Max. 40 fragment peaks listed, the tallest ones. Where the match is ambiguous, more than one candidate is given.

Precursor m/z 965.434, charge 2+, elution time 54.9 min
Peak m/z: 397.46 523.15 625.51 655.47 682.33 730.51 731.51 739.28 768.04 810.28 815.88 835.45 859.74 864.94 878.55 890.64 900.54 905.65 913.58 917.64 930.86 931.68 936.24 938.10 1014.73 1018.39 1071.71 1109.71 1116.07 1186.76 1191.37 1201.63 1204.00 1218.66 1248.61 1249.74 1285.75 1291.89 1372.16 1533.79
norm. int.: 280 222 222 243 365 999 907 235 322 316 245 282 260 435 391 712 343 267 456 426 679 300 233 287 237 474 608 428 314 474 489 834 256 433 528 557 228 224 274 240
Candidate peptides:
* (pyro)-QGDIGDIGFQGEPGWDGAK: 0.90
Modified residues: cyclisation to pyroglutamate on the N-terminus
Calculated mass: 1928.8541 Da
Bonds covered: 7 of 18
Species: Drosophila melanogaster
Residues whose order the peaks leave open: Q1-I4, G5-I7, P13-K19
Peaks accounted for: y_7 (730.51), b_11 (1071.71), y_12 (1248.61), y_11 (1191.37), b_7 (682.33), b_4 (397.46), y_15 (1533.79), b_10 (1014.73), b_8 (739.28), y_10^2 (523.15)

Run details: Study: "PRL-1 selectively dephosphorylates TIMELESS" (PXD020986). The material is from Drosophila melanogaster. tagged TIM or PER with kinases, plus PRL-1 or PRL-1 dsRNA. The sample: strain: S2; material: cells, immunoprecipitated gel band. Digestion of the proteins employed trypsin. The instrument was LTQ Orbitrap Elite, and the fragmentation method was CID. Expect fragment mass errors of up to 0.5 m/z.